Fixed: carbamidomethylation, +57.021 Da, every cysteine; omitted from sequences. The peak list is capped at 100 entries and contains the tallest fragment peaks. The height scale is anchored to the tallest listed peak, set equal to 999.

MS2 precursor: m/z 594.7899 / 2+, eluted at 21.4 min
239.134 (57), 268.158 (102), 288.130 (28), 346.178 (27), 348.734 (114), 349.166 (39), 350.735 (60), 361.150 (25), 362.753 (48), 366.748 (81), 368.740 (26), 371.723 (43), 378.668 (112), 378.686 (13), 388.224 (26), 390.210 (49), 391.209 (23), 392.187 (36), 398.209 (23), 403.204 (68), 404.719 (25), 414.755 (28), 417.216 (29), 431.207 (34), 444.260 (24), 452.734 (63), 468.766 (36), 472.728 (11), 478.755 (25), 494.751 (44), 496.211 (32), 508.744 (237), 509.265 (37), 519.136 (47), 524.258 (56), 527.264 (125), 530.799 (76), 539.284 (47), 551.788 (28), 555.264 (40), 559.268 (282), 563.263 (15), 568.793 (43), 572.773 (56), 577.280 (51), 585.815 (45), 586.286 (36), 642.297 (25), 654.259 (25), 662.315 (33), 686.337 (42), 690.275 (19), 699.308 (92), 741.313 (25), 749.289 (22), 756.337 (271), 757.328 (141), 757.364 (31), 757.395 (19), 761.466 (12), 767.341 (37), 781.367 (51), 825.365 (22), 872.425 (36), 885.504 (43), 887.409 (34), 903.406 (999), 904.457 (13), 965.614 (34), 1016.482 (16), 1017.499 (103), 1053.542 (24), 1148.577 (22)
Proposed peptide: ATLFGGDHSAGR
Posterior probability: 99%
Other contenders: none in contention
Modified residues: none | Elemental formula: C50H77N17O17 | Monoisotopic mass: 1187.5683 Da | Cleavages seen: 8 of 11 | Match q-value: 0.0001
Interpreted peaks:
y9	903.41
y11^2	559.27
y8	756.34
y10^2	508.74
y5	527.26
y8^2	378.67
b3-H2O	268.16
y7	699.31
b8-H2O	781.37
y4	390.21
y5-H2O	509.27
parent-NH3^2	586.29
b7	662.32
y6	642.30
y10	1016.48

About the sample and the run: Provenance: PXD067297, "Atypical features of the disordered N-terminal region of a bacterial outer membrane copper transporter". In terms of species, the sample is from Caulobacter vibrioides NA1000. The peptides result from digestion with trypsin. The experiment used timsTOF Pro as its mass spectrometer.